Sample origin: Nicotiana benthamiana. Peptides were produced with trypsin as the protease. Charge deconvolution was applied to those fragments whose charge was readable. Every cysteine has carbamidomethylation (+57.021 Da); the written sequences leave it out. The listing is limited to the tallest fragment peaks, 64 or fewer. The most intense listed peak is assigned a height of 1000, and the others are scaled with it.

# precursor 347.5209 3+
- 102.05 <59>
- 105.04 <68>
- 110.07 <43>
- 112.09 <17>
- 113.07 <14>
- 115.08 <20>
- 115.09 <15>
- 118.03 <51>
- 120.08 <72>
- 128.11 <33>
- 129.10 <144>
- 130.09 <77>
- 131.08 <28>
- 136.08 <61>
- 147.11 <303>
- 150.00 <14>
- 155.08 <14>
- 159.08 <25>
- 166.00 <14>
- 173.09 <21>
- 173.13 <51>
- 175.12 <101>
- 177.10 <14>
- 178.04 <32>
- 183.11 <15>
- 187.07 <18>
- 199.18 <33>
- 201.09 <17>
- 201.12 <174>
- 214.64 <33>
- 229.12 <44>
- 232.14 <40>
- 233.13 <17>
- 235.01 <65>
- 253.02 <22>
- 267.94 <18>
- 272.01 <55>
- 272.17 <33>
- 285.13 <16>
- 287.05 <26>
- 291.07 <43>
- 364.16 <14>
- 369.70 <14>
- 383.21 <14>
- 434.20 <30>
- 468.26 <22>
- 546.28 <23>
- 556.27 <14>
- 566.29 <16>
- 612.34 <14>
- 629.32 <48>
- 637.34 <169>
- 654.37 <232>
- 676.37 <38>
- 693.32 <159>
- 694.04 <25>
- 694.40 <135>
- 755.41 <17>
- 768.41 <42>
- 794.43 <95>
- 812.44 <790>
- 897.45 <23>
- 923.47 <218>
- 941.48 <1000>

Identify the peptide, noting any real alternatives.
- VEGTPERPR (prob. 0.99)

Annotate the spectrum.
- y8, 941.48
- y7, 812.44
- y5, 654.37
- y8-H2O, 923.47
- a2, 201.12
- y5-NH3, 637.34
- y1, 175.12
- y7-H2O, 794.43
- E immonium, 102.05
- b2, 229.12
- y3++, 214.64
- y2, 272.17
- internal-GT-CO, 131.08
- internal-GT, 159.08
- internal-EG, 187.07
- y6, 755.41
- R-NH3 immonium, 112.09
- y6-NH3++, 369.70

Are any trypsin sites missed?
None were missed.